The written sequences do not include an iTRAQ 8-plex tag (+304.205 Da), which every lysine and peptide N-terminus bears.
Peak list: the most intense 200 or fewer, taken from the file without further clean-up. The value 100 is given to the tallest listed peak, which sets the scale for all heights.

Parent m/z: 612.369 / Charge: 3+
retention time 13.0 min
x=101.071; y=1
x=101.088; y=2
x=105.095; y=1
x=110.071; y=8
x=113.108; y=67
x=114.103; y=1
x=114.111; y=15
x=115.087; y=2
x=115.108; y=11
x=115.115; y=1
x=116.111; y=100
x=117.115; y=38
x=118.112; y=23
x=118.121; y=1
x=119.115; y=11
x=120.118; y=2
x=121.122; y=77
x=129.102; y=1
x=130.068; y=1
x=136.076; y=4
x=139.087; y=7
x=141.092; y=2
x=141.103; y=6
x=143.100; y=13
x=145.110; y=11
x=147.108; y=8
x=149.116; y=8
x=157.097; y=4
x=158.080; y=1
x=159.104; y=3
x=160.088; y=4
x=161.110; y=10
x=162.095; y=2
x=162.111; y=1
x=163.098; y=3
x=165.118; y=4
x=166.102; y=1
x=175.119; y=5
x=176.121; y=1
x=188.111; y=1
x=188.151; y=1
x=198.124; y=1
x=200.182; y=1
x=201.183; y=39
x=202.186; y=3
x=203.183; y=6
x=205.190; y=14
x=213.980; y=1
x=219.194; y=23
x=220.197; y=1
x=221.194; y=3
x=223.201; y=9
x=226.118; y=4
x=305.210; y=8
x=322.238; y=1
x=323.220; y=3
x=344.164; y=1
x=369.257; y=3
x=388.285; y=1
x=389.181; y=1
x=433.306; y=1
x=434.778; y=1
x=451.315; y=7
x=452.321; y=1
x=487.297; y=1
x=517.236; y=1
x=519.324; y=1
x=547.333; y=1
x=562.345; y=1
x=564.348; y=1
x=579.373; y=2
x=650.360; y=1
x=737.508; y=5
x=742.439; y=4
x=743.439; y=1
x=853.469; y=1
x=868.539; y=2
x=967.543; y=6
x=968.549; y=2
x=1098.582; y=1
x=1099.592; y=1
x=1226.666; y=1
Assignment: KMPQYQK
How sure: 90%
Molecular formula: C62[13C]21H139N20[15N]3O20S | Calculated monoisotopic mass: 1834.0903 Da | Bonds covered: 5 of 6 | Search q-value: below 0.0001 | Order not shown by the fragments: P3-Q4
Fragment assignments: 101.071 imm(Q) | 113.108 reporter | 114.103 reporter | 114.111 reporter | 115.108 reporter | 115.115 reporter | 116.111 reporter | 117.115 reporter | 118.112 reporter | 118.121 reporter | 119.115 reporter | 120.118 reporter | 121.122 reporter | 136.076 imm(Y) | 305.210 intact tag | 369.257 b1²⁺ | 433.306 y1-H2O | 434.778 b2²⁺ | 451.315 y1 | 452.321 y1+i | 547.333 b4²⁺ | 562.345 y2-NH3 | 579.373 y2 | 737.508 b1 | 742.439 y3 | 743.439 y3+i | 853.469 y4-NH3 | 868.539 b2 | 967.543 y5 | 968.549 y5+i | 1098.582 y6 | 1099.592 y6+i

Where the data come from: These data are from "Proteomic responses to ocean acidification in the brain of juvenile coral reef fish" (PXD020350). Sample species: Acanthochromis polyacanthus. Whole brain proteins from AllPrep flow-through, acetone precipitated, urea lysis, trypsin digestion, Sep-Pak desalting, iTRAQ 8-plex labelling of pooled samples, SCX fractionation into 15 fractions, nanoLC-MS/MS on Q Exactive HF, positive mode, top-10 HCD, three technical replicates. Sample details: material: whole brain; time: juvenile, 5 weeks old; extract: protein, tryptic peptides, SCX fractionated; mixed channels: control and elevated CO2 (short-term, long-term, inter-generational) for sensitive and tolerant parental phenotypes. Peptides were produced with trypsin as the protease. Tandem mass spectra were obtained on Q Exactive HF.